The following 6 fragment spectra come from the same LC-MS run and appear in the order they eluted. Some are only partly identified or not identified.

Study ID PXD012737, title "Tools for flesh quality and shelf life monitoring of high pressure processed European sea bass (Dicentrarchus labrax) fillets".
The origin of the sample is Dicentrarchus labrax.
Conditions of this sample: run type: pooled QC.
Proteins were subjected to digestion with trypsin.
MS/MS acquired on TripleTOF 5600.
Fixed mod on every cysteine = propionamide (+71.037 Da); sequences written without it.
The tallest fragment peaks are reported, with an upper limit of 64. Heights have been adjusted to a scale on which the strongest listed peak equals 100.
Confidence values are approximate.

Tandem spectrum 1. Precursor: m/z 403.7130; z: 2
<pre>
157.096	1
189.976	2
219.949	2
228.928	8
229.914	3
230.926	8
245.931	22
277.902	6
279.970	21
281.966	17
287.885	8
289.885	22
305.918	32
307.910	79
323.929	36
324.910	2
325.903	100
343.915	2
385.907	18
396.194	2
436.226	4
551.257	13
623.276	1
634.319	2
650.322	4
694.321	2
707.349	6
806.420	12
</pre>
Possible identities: none found

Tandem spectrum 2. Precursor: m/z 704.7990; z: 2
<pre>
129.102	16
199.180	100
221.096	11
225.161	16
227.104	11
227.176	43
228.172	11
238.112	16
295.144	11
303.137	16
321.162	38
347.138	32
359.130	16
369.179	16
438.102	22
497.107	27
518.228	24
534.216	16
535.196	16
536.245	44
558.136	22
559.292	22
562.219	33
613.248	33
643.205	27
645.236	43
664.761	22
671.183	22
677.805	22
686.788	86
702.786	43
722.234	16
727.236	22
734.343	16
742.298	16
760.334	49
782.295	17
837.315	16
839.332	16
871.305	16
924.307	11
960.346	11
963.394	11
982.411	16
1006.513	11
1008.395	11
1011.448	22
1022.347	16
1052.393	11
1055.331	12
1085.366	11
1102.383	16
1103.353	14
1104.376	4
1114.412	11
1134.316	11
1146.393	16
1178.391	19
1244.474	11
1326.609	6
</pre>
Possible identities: not identified

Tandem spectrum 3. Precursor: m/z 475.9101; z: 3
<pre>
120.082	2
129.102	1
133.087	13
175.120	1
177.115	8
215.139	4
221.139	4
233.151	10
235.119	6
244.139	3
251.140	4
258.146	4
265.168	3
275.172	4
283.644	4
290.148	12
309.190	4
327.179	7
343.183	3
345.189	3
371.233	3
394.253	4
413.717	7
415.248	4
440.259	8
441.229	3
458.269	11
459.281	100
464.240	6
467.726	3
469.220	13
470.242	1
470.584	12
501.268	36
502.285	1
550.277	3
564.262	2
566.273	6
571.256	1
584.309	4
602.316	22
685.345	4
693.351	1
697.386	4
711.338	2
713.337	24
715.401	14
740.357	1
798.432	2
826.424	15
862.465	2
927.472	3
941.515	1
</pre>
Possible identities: no confident match

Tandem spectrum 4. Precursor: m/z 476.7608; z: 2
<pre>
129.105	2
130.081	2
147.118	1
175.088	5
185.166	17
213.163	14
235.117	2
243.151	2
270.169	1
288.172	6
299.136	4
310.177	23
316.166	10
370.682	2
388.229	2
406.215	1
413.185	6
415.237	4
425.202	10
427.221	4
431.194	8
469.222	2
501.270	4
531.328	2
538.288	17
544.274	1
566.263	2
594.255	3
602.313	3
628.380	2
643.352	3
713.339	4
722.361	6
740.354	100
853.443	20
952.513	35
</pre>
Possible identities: no confident match

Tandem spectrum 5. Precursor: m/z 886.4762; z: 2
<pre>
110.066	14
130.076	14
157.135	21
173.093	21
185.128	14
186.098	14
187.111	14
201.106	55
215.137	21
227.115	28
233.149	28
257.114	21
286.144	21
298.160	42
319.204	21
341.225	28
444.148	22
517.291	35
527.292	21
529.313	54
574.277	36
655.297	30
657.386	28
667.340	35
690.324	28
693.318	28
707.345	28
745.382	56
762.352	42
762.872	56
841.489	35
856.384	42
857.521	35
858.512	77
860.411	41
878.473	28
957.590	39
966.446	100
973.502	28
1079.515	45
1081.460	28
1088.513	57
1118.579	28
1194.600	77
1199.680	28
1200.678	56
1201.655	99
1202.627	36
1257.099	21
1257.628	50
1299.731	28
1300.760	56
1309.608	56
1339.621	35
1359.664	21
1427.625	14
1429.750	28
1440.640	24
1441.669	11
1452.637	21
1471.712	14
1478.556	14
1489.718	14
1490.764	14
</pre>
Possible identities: unknown

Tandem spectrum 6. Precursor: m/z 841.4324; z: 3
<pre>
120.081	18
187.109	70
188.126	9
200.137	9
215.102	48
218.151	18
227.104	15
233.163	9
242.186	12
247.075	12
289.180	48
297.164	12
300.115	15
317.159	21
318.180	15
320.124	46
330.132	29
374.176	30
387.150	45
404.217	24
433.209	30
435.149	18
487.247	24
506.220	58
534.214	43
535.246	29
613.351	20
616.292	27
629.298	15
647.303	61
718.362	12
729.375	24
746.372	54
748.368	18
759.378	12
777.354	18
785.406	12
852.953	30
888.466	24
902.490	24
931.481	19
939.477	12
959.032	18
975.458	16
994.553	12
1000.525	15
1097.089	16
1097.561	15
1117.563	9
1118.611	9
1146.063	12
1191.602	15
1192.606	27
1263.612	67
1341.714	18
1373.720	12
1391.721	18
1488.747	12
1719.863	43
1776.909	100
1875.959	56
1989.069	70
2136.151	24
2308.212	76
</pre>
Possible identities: none found